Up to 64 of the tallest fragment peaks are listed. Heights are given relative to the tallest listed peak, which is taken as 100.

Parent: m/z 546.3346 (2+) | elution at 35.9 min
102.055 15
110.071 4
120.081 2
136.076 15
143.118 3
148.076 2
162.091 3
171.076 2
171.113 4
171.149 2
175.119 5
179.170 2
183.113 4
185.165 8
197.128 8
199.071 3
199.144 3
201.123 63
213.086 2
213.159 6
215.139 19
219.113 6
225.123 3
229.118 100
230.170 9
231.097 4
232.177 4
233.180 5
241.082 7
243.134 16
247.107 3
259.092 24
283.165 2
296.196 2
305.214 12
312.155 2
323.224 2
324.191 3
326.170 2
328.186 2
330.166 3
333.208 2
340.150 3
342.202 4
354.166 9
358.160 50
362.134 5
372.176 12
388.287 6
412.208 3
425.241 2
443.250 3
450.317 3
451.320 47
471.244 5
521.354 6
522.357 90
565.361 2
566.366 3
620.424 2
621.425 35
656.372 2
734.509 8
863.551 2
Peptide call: VEEIVAK[+304.2071], weak; else VEELVAK[+304.2071], weak
The sequence fits with Ile and with Leu.
Measured neutral mass: 1090.655 Da
Matched peaks (top candidate): 451.320: y1; 522.357: y2; 621.425: y3; 734.509: y4; 863.551: y5; 229.118: b2; 358.160: b3; 471.244: b4; 340.150: b3-H2O; 201.123: a2; 330.166: a3; 443.250: a4; 143.118: internal VA-CO; 171.113: internal VA; 185.165: internal IV-CO; 213.159: internal IV; 215.139: internal EI-CO; 225.123: internal EI-H2O; 231.097: internal EE-CO; 241.082: internal EE-H2O; 243.134: internal EI; 259.092: internal EE; 324.191: internal EIV-H2O; 342.202: internal EIV; 354.166: internal EEI-H2O; 372.176: internal EEI; 102.055: imm E; 305.214: cleaved tag

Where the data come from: Derived from Homo sapiens. The sample: strain: HEK293; material: cells; fraction: 2. Proteolysis was carried out with trypsin. Which instrument and fragmentation? Q Exactive and HCD.